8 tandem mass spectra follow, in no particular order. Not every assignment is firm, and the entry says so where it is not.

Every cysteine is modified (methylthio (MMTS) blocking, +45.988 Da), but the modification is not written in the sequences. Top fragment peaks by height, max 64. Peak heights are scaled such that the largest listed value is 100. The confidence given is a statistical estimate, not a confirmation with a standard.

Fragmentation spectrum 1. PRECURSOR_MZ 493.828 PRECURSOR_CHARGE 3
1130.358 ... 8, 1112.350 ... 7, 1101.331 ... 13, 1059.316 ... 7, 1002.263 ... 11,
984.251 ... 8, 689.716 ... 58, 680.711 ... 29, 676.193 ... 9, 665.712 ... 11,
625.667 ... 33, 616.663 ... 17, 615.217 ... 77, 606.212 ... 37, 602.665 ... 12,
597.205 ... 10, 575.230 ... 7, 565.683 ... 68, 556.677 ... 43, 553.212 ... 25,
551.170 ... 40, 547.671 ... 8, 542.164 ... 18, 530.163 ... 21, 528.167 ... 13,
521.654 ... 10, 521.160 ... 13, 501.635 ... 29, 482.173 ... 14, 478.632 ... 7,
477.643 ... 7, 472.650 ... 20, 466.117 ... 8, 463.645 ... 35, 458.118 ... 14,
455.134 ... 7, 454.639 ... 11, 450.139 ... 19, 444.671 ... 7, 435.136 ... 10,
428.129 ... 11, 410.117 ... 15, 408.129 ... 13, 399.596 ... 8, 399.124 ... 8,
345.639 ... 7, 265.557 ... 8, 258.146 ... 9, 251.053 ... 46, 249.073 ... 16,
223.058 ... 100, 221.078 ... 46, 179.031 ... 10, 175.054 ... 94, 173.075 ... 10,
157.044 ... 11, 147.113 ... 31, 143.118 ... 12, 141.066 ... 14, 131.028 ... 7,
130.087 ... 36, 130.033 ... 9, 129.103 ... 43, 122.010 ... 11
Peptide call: TCVADESHAGCEK, carrying a calcium ion in place of two protons (+37.947 Da) at an undetermined site, probability 90%
From protein: Albumin (ALB, P02769)
Peak annotations:
y1-18	129.103
y1-17	130.087
y1	147.113
internal CV-28	221.078
a2	223.058
internal CV	249.073
b2	251.053
y2-18	258.146
y6^2+	345.639
y3-17	408.129
internal CVAD	435.136
b8-18^2+	455.134
y8-18^2+	463.645
y8^2+	472.650
y4	482.173
y9-18^2+	521.160
y9-17^2+	521.654
b10^2+	528.167
y9^2+	530.163
y5	553.212
y10-18^2+	556.677
y10^2+	565.683
b11^2+	602.665
y11-18^2+	606.212
y11^2+	615.217
y12-18^2+	680.711
y12^2+	689.716
y9	1059.316
y10-18	1112.350
y10	1130.358

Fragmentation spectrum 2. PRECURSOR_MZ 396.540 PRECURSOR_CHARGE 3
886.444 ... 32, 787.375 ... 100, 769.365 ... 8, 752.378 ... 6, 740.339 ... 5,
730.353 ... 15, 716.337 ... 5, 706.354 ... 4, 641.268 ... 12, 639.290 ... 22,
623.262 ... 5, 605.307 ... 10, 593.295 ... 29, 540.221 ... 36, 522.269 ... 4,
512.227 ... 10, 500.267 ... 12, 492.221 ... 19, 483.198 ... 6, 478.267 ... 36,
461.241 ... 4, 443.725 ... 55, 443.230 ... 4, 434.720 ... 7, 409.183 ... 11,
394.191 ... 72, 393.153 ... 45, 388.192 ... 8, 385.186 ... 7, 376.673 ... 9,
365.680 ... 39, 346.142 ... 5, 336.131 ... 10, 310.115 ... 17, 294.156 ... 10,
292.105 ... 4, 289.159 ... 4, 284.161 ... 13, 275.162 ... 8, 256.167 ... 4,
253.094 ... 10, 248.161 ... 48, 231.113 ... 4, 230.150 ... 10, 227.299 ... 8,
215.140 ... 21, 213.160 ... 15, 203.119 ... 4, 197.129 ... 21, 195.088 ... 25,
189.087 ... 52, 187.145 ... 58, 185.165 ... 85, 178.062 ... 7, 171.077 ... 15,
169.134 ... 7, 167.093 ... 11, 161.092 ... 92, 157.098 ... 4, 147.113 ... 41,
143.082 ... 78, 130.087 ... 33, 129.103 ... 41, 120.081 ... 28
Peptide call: STLVGHDT(-h2o)FTK, probability 85% or something else, probability 15%
Share of listed intensity explained: 81%
From protein: Streptavidin (P22629)
Peak annotations:
imm(F)	120.081
y1-18	129.103
y1-17	130.087
y1	147.113
internal VG	157.098
a2	161.092
internal GH-28	167.093
b2-18	171.077
internal LV-28	185.165
internal TL-28	187.145
b2	189.087
internal GH	195.088
internal TL-18	197.129
internal T(-h2o)F-28	203.119
internal LV	213.160
internal TL	215.140
y2-18	230.150
internal T(-h2o)F	231.113
y2	248.161
internal HD	253.094
b3-18	284.161
b6-18^2+	289.159
internal VGH	294.156
internal GHD	310.115
internal HDT(-h2o)	336.131
internal DT(-h2o)F	346.142
y6^2+	365.680
y7-18^2+	385.186
b8-18^2+	388.192
internal GHDT(-h2o)	393.153
y7^2+	394.191
internal VGHD	409.183
y8-18^2+	434.720
y8^2+	443.725
y4-17	461.241
y4	478.267
internal HDT(-h2o)F	483.198
y9^2+	500.267
y5	593.295
y6	730.353
y7-18	769.365
y7	787.375
y8	886.444

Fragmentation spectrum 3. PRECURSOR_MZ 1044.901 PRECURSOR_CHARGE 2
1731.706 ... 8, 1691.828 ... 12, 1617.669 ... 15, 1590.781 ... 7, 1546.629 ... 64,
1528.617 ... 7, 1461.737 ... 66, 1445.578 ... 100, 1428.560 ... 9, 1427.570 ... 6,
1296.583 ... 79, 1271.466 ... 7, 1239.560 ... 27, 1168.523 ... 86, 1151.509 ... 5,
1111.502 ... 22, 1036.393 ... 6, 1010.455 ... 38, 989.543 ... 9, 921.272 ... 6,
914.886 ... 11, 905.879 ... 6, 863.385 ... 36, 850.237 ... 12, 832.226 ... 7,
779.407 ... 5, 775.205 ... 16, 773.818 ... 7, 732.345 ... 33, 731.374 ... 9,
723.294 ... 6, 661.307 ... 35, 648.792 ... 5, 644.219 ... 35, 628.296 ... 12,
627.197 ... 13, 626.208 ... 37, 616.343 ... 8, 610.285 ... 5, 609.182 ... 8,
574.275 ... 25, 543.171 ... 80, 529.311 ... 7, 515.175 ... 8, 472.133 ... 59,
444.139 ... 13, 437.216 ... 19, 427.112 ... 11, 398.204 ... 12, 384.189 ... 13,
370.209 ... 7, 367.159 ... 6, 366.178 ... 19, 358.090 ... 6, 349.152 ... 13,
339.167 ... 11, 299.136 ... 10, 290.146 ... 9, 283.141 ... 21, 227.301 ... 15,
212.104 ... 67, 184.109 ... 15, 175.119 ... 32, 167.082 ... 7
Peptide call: (pyro)-ECPNATCGAGTFMASHFDR, probability 90%
Share of listed intensity explained: 80%
Peak annotations:
y1	175.119
internal PN-28	184.109
internal PN	212.104
internal PNA	283.141
y2	290.146
b3	358.090
internal PNAT	384.189
y3	437.216
a4	444.139
b4	472.133
a5	515.175
b5	543.171
y4	574.275
b6-18	626.208
b6-17	627.197
b6	644.219
y12^2+	648.792
y5	661.307
y13^2+	723.294
y6	732.345
y14^2+	773.818
b7-18	775.205
b8-18	832.226
b8	850.237
y7	863.385
y17-18^2+	905.879
y17^2+	914.886
b9	921.272
y8	1010.455
precursor-17^2+	1036.393
y9	1111.502
y10	1168.523
y11	1239.560
y12	1296.583
y13-18	1427.570
y13-17	1428.560
y13	1445.578
y14-18	1528.617
y14	1546.629
y15	1617.669
y16	1731.706

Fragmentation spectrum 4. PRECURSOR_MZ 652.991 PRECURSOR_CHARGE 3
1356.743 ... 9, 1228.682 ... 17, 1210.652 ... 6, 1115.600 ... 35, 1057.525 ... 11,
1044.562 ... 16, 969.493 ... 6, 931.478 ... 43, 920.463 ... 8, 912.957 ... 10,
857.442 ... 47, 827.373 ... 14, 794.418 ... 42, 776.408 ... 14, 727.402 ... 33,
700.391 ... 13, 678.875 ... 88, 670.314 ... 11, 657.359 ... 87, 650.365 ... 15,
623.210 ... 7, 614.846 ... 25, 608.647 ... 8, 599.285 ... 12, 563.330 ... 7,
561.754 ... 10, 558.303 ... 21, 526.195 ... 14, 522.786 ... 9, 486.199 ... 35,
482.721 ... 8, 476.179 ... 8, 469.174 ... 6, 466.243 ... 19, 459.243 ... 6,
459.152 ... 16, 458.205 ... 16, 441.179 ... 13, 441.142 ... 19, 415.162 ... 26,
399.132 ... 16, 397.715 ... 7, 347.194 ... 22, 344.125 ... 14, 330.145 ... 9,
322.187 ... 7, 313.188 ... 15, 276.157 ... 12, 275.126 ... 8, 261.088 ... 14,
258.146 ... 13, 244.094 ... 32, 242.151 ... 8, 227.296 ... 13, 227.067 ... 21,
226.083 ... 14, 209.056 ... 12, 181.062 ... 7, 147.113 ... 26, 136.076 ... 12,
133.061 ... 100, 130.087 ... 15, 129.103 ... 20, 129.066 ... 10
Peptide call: DQN(-nh3)YPGAIAIHHPNVAEK, probability 75% or something else, probability 25%
Peak annotations:
internal GA	129.066
y1-18	129.103
y1-17	130.087
imm(Y)	136.076
y1	147.113
b2-18	226.083
b2-17	227.067
internal GAI	242.151
b2	244.094
y2-18	258.146
internal N(-nh3)Y	261.088
internal HH	275.126
y2	276.157
internal GAIA	313.188
internal AIH	322.187
y3	347.194
y7^2+	397.715
internal N(-nh3)YPG	415.162
y8^2+	466.243
internal QN(-nh3)YP	486.199
y9^2+	522.786
y10^2+	558.303
y11^2+	614.846
y12^2+	650.365
y6	657.359
y13^2+	678.875
y14^2+	727.402
y7-18	776.408
y7	794.418
y16^2+	857.442
y17-17^2+	912.957
y8	931.478
y9	1044.562
y10	1115.600
y11	1228.682
y13	1356.743

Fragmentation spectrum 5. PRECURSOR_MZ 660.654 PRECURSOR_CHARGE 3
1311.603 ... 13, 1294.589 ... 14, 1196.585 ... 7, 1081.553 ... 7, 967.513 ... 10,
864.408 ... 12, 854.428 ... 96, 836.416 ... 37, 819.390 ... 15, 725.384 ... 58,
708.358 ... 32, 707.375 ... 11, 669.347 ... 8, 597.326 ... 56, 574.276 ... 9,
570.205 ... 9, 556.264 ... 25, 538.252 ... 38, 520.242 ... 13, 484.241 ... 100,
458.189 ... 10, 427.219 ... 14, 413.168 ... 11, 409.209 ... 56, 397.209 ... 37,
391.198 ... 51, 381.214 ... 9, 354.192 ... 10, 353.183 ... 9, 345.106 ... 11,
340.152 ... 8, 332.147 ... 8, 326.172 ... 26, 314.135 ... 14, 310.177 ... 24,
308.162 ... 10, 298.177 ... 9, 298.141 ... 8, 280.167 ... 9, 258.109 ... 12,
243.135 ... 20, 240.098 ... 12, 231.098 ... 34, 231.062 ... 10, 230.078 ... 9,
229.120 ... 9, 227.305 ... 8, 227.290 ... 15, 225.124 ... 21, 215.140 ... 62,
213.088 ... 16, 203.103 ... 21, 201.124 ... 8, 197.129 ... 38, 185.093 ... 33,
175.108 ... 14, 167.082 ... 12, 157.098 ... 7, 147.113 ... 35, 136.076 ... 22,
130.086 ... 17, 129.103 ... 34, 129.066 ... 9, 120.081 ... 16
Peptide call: ELTTEIDN(-nh3)NIEQISSYK, probability 60% or ELTTEIDNN(-nh3)IEQISSYK, probability 10% or something else, probability 30%
The doubt is over which residue is modified.
Peak annotations (first sequence):
y1-18	129.103
y1-17	130.086
imm(Y)	136.076
y1	147.113
internal TT-28	175.108
internal TT-18	185.093
internal IS	201.124
internal TT	203.103
internal TE-18	213.088
a2	215.140
b2-18	225.124
internal ID	229.120
internal TE	231.098
internal EQ-18	240.098
b2	243.135
internal EQ	258.109
y2	310.177
internal TTE-18	314.135
b3-18	326.172
internal TTE	332.147
y6-18^2+	354.192
y3	397.209
b4-18	427.219
y4	484.241
b5-18	556.264
b5	574.276
y5	597.326
b6-18	669.347
y6-18	707.375
y6-17	708.358
y6	725.384
y7-18	836.416
y7	854.428
y8	967.513
y9	1081.553

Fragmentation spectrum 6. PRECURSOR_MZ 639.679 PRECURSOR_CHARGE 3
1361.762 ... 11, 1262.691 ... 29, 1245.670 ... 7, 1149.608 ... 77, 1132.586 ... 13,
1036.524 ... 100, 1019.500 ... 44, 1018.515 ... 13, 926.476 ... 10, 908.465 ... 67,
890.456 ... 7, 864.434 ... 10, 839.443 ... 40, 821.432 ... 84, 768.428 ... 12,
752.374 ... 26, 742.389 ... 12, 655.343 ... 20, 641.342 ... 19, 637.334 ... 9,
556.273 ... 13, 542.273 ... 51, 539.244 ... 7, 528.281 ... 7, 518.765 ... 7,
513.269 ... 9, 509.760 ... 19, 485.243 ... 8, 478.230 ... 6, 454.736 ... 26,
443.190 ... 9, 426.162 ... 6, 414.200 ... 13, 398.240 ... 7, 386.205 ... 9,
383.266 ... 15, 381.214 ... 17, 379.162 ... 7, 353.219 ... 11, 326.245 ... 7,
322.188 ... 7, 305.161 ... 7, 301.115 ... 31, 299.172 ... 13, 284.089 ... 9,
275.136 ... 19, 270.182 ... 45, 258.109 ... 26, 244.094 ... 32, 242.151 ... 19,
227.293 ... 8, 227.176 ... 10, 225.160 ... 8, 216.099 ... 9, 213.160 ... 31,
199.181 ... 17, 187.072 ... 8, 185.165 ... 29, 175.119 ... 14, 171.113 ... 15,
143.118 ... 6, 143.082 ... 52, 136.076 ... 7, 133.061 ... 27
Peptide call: not identified

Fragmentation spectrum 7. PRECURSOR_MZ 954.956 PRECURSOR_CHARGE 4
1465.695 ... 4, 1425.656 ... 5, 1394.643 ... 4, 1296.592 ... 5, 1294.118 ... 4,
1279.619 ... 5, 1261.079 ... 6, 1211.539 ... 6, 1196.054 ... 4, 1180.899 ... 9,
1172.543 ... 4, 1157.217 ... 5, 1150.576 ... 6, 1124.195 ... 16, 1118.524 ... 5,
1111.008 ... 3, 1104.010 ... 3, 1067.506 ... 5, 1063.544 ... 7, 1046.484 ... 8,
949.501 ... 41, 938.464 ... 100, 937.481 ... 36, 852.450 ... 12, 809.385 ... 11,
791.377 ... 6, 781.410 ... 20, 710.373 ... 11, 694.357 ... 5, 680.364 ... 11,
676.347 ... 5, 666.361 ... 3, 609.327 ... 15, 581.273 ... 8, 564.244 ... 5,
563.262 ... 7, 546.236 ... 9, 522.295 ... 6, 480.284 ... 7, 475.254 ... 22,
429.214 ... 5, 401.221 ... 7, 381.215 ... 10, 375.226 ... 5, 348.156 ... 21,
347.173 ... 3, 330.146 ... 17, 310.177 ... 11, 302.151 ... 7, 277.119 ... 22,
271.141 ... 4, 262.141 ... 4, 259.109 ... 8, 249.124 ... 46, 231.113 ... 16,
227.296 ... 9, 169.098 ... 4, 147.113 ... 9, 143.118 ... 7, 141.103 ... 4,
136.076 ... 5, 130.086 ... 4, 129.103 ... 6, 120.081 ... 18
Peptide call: unknown

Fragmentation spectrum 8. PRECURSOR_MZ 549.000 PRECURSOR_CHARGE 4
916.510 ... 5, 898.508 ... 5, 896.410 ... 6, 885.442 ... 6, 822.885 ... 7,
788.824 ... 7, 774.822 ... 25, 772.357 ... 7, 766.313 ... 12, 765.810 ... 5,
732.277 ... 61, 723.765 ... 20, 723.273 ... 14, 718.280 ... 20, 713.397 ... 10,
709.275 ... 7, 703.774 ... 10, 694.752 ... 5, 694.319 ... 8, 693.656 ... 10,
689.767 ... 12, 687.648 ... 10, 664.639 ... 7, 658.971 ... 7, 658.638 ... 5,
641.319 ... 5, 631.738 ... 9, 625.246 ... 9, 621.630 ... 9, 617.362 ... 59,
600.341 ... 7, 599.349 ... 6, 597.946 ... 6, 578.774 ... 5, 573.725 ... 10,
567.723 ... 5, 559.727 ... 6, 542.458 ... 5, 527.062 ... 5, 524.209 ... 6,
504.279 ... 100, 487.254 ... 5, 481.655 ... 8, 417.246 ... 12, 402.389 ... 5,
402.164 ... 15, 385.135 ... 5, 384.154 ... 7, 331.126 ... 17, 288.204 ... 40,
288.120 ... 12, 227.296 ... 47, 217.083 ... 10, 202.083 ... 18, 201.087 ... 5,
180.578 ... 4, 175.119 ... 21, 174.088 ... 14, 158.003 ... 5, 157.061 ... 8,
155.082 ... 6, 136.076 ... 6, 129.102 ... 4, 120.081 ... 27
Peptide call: NSEAFSSNSIAMEGILSELR with a calcium ion in place of two protons (+37.947 Da) (unlocalised), probability 90%
Peak annotations:
imm(F)	120.081
a2	174.088
y1	175.119
internal EA	201.087
b2	202.083
internal SE	217.083
internal SEA	288.120
y2	288.204
b3	331.126
b4-18	384.154
b4-17	385.135
b4	402.164
y3	417.246
y4-17	487.254
y4	504.279
y10^2+	578.774
y5-18	599.349
y5-17	600.341
y5	617.362
y15^2+	822.885

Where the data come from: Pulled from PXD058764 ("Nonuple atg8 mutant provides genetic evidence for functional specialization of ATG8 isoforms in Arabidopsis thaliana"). The biological material was derived from Arabidopsis thaliana. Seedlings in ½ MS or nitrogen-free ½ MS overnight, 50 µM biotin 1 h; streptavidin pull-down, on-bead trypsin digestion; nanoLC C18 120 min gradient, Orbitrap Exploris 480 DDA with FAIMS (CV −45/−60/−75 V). Experimental condition: strain: Col-0; material: seedlings, 7-day-old; extract: streptavidin pull-down of biotinylated proteins, on-bead trypsin digest. Enzyme: trypsin. Precursors were fragmented using HCD; instrument: Orbitrap Exploris 480.